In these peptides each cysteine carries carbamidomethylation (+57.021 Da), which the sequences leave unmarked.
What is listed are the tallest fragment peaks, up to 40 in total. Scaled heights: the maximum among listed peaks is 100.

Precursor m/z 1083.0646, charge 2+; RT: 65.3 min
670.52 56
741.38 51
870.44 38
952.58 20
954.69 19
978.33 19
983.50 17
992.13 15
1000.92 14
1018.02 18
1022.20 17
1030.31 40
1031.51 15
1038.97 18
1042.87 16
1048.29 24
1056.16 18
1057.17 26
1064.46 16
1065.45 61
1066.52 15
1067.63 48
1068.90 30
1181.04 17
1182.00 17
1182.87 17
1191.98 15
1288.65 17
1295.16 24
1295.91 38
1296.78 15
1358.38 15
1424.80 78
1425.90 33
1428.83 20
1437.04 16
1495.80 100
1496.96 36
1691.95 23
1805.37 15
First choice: IAVGPEAVGCIDIEAPVIDNL - 0.90
PTMs: only the fixed ones | Formula: C95H157N23O32S | From protein: Fructose-1,6-bisphosphatase class 2 (glpX, Q03224) | Location: 123-143
Marked peaks: 670.52 -> y(6)+ | 741.38 -> y(7)+ | 870.44 -> y(8)+ | 983.50 -> y(9)+ | 1428.83 -> y(13)+ | 954.69 -> b(10)+ | 1067.63 -> b(11)+ | 1295.91 -> b(13)+ | 1424.80 -> b(14)+ | 1495.80 -> b(15)+ | 1691.95 -> b(17)+ | 1296.78 -> b(13)+ iso1 | 1425.90 -> b(14)+ iso1 | 1496.96 -> b(15)+ iso1

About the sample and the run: Material from Bacillus subtilis subsp. subtilis str. 168 was analysed. The sample: strain: 168 trp+; material: cells (intracellular proteins); extract: Lys-C digest; method: LTQ Orbitrap Elite, CID. Fragmentation mode: CID. Fragment masses are of low resolution, good to about 0.5 m/z.